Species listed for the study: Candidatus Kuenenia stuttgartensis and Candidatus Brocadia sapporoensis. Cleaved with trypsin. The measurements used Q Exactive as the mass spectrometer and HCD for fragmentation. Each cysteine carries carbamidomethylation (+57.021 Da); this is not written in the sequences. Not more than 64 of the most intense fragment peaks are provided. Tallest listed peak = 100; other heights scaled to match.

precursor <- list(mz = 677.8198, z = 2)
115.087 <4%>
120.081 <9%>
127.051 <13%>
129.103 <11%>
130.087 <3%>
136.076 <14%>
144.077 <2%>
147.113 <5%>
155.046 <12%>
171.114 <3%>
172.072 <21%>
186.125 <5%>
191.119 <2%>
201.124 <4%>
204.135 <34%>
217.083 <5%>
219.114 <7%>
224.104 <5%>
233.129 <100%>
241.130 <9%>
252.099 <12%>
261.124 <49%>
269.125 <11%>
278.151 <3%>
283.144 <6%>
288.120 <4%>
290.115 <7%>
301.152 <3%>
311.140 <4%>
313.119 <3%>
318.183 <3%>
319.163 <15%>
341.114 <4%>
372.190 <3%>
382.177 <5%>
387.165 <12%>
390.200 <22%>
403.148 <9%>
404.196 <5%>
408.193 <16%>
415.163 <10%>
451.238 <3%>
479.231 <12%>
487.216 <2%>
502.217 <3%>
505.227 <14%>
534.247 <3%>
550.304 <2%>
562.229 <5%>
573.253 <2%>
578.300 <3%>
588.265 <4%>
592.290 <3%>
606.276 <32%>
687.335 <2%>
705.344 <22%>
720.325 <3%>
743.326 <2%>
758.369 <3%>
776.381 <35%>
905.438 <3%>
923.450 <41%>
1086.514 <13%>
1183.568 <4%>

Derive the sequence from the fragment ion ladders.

With m/z 677.8198 and charge 2+, the precursor has a neutral mass of 1353.625 Da.

Reading the y ions from the C-terminus, with water plus a proton (19.018) as the start:
y1 147.113: +128.095 = K
y2 204.135: +57.022 = G
y3 319.163: +115.028 = D
y4 390.200: +71.037 = A
y5 505.227: +115.027 = D
y6 606.276: +101.049 = T
y7 705.344: +99.068 = V
y8 776.381: +71.037 = A
y9 923.450: +147.069 = F
y10 1086.514: +163.064 = Y
y11 1183.568: +97.054 = P
Difference between MH+ and the last y ion: 171.06 = tentatively G + N, order unknown

Beginning at a proton (1.007), read the b ions from the N-terminus:
b2 172.072: +171.065 = tentatively G + N, order unknown
b3 269.125: +97.053 = P

Result: (171.065 Da)PYFAVTDADGK, incomplete where a mass is shown.

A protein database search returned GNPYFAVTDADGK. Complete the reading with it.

The gap of 171.065 is GN, calculated 171.064.
The peptide's calculated mass is 1353.620 Da.

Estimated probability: 99%
Labelled peaks: 120.081 is F immonium, 129.103 is y1-H2O, 130.087 is y1-NH3, 136.076 is Y immonium, 144.077 is a2, 147.113 is y1, 155.046 is b2-NH3, 171.114 is int AV, 172.072 is b2, 186.125 is y2-H2O, 191.119 is int FA-CO, 201.124 is int VT, 204.135 is y2, 217.083 is int TD, 219.114 is int FA, 233.129 is int PY-CO, 241.130 is a3, 252.099 is b3-NH3, 261.124 is int PY, 269.125 is b3, 283.144 is int YF-CO, 288.120 is int TDA, 301.152 is y3-H2O, 311.140 is int YF, 318.183 is int FAV, 319.163 is y3, 372.190 is y4-H2O, 382.177 is int YFA, 390.200 is y4, 403.148 is int TDAD, 408.193 is int PYF, 415.163 is b4-NH3, 479.231 is int PYFA, 487.216 is y5-H2O, 505.227 is y5, 562.229 is b5-NH3, 578.300 is int PYFAV, 588.265 is y6-H2O, 592.290 is y11²⁺, 606.276 is y6, 687.335 is y7-H2O, 705.344 is y7, 758.369 is y8-H2O, 776.381 is y8, 905.438 is y9-H2O, 923.450 is y9, 1086.514 is y10, 1183.568 is y11